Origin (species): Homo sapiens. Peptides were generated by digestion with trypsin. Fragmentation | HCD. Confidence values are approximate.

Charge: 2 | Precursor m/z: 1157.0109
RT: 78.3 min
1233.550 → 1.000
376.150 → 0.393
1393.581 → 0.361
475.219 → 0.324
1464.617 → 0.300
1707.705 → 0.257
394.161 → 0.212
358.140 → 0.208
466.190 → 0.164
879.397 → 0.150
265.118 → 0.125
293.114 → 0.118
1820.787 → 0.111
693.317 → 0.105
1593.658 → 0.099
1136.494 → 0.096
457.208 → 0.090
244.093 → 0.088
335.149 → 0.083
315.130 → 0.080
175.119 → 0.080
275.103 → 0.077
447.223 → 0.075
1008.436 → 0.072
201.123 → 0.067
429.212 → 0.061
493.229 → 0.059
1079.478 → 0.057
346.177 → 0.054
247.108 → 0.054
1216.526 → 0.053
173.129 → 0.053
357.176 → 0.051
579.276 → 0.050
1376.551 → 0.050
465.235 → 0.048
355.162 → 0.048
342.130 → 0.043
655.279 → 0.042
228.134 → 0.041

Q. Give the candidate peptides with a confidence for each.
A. EYTVINEAC[+57.0215]PGAEWNIMC[+57.0215]R
Posterior probability: 99%
Lower-ranked matches: none

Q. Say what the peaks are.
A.
m/z 175.119: y1
m/z 335.149: y2
m/z 466.190: y3
m/z 579.276: y4
m/z 693.317: y5
m/z 879.397: y6
m/z 1008.436: y7
m/z 1079.478: y8
m/z 1136.494: y9
m/z 1233.550: y10
m/z 1393.581: y11
m/z 1464.617: y12
m/z 1593.658: y13
m/z 1707.705: y14
m/z 1820.787: y15
m/z 293.114: b2
m/z 394.161: b3
m/z 493.229: b4
m/z 1376.551: y11-NH3
m/z 275.103: b2-H2O
m/z 376.150: b3-H2O
m/z 475.219: b4-H2O
m/z 1216.526: b11-H2O
m/z 265.118: a2
m/z 465.235: a4
m/z 173.129: int(TV-CO)
m/z 201.123: int(TV)
m/z 228.134: int(IN)
m/z 244.093: int(NE)
m/z 315.130: int(NEA)
m/z 355.162: int(PGAE)
m/z 357.176: int(INE)
m/z 655.279: int(PGAEWN)

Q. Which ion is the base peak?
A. Peak at m/z 1233.550, assigned y10: the last 10 residues (PGAEWNIMCR), charge 1+.

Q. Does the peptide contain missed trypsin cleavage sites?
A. Missed cleavages: none.

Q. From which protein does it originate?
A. Inactive serine protease PAMR1 (PAMR1, Q6UXH9), residues 25 to 43.

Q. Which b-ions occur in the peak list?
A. b2, b3 and b4.